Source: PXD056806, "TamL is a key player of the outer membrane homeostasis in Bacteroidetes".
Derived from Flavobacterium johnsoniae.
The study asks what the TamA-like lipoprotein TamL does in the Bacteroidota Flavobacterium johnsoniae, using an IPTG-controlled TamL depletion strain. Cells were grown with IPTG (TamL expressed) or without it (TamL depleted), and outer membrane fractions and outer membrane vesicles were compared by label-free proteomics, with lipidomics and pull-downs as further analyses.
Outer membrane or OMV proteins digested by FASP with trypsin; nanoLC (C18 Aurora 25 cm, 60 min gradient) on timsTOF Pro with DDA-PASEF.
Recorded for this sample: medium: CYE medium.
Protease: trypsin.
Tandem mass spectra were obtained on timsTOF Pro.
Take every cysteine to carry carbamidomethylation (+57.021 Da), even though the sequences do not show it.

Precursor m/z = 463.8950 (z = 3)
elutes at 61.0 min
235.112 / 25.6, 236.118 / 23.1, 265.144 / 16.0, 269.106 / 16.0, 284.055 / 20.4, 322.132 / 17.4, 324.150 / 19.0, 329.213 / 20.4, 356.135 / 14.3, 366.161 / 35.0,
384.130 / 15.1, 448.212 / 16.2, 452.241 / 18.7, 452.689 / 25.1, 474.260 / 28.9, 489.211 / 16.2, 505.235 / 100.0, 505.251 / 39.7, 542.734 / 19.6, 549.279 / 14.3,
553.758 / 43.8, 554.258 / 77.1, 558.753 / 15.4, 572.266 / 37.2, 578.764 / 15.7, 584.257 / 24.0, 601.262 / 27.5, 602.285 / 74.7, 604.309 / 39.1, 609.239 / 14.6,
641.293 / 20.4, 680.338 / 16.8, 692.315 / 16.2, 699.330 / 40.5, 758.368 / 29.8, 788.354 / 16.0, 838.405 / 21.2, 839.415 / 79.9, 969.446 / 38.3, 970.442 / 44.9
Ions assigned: y4 at 505.235, y5 +V at 604.309, y7 +SF at 838.405, y8 +M at 969.446, y9++ +H at 553.758, y10++ +P at 602.285, HMS internal at 356.135, PHM internal at 366.161, PHMSFV internal at 699.330, y8 M+1 at 970.442
Leading candidate: SVPHMSFVWGDK, confident, 99%
PTMs: none; Chemical formula: C64H92N16O17S; Calculated monoisotopic mass: 1388.6547 Da; Precursor error: +6.1 ppm; Share of listed intensity explained: 38%; Cleavages seen: 6 of 11; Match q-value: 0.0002; Taxon: Flavobacterium johnsoniae